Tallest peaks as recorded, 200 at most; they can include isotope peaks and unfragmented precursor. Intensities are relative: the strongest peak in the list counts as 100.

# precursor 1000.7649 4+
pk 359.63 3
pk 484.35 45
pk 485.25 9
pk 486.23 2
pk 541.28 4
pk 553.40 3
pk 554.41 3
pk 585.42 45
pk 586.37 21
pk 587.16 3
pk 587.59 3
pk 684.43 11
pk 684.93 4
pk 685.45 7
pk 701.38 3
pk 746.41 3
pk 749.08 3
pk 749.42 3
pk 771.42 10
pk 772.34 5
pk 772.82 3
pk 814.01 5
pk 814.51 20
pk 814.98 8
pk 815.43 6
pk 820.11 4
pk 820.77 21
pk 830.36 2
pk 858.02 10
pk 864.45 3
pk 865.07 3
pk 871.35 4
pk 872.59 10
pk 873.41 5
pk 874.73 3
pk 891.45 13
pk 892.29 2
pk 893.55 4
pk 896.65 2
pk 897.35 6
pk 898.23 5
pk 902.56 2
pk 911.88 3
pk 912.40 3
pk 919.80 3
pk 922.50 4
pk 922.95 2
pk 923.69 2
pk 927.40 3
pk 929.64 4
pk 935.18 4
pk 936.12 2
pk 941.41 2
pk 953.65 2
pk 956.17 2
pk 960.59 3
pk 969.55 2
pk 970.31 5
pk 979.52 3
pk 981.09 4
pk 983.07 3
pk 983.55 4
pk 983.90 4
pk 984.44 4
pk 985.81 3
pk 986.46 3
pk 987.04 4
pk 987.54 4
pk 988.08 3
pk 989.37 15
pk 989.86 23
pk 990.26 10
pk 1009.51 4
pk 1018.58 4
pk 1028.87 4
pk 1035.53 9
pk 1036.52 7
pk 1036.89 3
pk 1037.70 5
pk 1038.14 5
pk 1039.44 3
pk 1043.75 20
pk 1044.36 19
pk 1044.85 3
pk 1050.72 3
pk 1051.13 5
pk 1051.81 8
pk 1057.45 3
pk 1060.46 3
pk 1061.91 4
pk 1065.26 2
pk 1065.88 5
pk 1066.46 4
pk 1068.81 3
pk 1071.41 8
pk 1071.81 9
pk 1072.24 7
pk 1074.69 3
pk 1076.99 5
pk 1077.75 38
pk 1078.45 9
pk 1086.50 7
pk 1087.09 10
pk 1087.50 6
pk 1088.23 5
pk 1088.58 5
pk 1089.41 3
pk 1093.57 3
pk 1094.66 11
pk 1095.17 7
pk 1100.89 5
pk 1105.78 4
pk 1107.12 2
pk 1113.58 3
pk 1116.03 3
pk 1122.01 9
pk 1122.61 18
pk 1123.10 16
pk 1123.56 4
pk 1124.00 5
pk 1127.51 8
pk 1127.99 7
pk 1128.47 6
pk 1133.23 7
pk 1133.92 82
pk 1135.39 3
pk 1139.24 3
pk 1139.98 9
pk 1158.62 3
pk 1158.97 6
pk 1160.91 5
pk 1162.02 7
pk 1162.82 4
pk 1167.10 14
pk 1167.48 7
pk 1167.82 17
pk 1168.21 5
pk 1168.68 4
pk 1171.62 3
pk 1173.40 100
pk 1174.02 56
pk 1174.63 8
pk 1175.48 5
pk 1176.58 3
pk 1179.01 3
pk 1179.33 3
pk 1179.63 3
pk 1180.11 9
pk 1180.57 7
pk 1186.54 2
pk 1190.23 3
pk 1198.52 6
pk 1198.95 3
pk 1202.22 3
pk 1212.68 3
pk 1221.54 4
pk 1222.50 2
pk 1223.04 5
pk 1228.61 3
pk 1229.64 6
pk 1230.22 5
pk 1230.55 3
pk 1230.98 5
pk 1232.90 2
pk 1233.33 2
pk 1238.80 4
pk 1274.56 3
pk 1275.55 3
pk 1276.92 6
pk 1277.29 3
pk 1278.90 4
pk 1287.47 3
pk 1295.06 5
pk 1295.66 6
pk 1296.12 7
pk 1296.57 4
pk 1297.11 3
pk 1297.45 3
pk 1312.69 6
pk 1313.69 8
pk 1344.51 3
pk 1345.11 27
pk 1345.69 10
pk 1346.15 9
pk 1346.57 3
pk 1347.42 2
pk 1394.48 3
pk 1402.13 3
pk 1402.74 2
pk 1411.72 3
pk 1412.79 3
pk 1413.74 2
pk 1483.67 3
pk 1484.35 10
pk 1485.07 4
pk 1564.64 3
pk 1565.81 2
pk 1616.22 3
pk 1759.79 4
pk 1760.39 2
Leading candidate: [TMTpro]-GK[TMTpro]NQAFIEMNTEEAANTMVNYYTSVTPVLR
Estimated probability: 0.99
Formula: C163[13C]14H281N41[15N]4O55S2; Precursor error: -1.6 ppm; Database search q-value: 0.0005; From protein: Polypyrimidine tract-binding protein 1 (PTBP1, P26599); Organism: Homo sapiens; Order not shown by the fragments: G1-M9, N10-A15, N16-M18, N20-Y21, P27-R30
Matched peaks: [(484.35, "y4"), (585.42, "y5"), (1077.75, "b14-H2O(2+)"), (1345.11, "b19(2+)"), (586.37, "y5 isotope"), (814.51, "b9(2+)"), (891.45, "b3-NH3"), (684.43, "y6"), (771.42, "y7"), (872.59, "y8"), (485.25, "y4 isotope"), (1122.01, "b15(2+)"), (1035.53, "y9"), (1312.69, "y11"), (772.34, "y7 isotope"), (873.41, "y8 isotope"), (1411.72, "y12"), (892.29, "b3-NH3 isotope")]

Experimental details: The specimen is from Homo sapiens. Sample conditions: material: cultured cells; mixed conditions: mesothelioma patient-derived cell lines 7T, 8T, 13T and healthy primary control cells. Protease: trypsin. These are CID spectra acquired on Orbitrap Fusion Lumos. Fragment masses are of low resolution, good to about 0.5 m/z.